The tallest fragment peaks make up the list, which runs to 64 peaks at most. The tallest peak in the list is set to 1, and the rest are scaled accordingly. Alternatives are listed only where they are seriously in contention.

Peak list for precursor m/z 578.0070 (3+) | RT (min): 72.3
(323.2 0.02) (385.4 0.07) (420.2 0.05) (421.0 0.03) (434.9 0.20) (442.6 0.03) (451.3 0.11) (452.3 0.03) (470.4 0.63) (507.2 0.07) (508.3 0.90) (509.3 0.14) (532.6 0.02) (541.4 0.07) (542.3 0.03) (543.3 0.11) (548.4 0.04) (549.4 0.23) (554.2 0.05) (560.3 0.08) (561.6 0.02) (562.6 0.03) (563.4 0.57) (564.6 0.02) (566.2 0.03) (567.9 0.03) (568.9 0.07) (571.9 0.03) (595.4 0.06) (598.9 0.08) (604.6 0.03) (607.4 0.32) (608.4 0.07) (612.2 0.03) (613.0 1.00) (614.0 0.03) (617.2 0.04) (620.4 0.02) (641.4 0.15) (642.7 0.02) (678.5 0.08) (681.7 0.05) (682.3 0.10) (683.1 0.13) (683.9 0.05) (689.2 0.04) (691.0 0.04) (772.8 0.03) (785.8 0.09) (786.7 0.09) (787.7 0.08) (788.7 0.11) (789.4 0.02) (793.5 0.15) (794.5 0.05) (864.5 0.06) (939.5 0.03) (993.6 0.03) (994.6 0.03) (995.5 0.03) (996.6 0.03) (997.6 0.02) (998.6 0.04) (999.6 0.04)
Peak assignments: 451.3 is y1 +K(+304.21); 508.3 is y2 +G; 607.4 is y3 +V; 793.5 is y4 +W; 864.5 is y5 +A; 595.4 is y8^2 +PEV; 543.3 is b2 +(+304.21)-TH; 434.9 is b5^2 +PEV; 939.5 is b6 +A; 470.4 is b6^2; 563.4 is b7^2 +W; 613.0 is b8^2 +V; 641.4 is b9^2 +G; 452.3 is y1 13C; 509.3 is y2 13C; 608.4 is y3 13C; 794.5 is y4 13C
Possible sequences:
1. (+304.21)-THPEVAWVGK(+304.21): 99%
Molecular formula: C68[13C]14H128N16[15N]4O20
Calculated mass: 1730.9965 Da
Precursor error: +1.5 ppm
Matched intensity: 65%
Bond coverage: 6 of 9
Protein match: Dihydrolipoyl dehydrogenase, mitochondrial (Dld, Q6P6R2)
Location: 395-404
Organism: Rattus norvegicus

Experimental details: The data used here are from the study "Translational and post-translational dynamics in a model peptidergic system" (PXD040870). This one is from Rattus norvegicus. Experimental condition: strain: Sprague Dawley; material: supraoptic nucleus (neuronal cell bodies); group: treatments mixed within TMT plex: control and 48 h water deprivation; fraction: 13. Protease for the digest: trypsin. The peptide ions were fragmented by CID; the mass spectrometer was Orbitrap Fusion Lumos. Low-resolution MS/MS; allow 0.5 m/z on fragment masses.